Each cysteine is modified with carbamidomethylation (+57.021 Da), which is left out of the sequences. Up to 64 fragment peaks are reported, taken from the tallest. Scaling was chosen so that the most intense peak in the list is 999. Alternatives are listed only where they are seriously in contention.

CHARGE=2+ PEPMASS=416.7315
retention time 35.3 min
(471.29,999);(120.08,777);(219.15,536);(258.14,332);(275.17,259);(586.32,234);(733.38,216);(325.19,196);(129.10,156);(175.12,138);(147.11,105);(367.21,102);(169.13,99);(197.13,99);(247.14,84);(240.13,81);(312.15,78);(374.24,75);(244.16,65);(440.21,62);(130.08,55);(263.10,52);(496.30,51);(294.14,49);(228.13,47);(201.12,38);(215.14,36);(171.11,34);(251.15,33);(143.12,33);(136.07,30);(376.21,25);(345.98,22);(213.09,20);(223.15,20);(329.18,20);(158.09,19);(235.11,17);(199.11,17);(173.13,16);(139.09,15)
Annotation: 147.11 [y_1 +K], 275.17 [y_2 +Q], 374.24 [y_3 +V], 471.29 [y_4 +P], 586.32 [y_5 +D], 733.38 [y_6 +F], 247.14 [b_2 +VF], 129.10 [y_1-H2O], 130.08 [y_1-NH3], 258.14 [y_2-NH3], 219.15 [a_2], 169.13 [internal PV-CO], 197.13 [internal PV], 213.09 [internal DP], 228.13 [internal VQ], 235.11 [internal FD-CO], 263.10 [internal FD], 312.15 [internal DPV], 325.19 [internal PVQ], 440.21 [internal DPVQ], 120.08 [imm F]
Interpretation: VFDPVQK (prob. 99%)
Mods: none | Calculated monoisotopic mass: 831.4491 Da | Error: -0.7 ppm | Share of listed intensity explained: 84% | Cleavages seen: 6 of 6 | From protein: Metastasis-associated protein MTA2 (MTA2, O94776) | Location: 132-138 | Observed mass: 831.448 Da | Specificity: one end was not made by the enzyme | Order taken from the database: none

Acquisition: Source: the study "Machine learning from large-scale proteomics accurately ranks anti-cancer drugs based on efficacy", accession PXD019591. Sampled organism(s): Homo sapiens. Sample details: material: cancer cell line. Digestion of the proteins employed trypsin. Instrument for these spectra: Q Exactive Plus.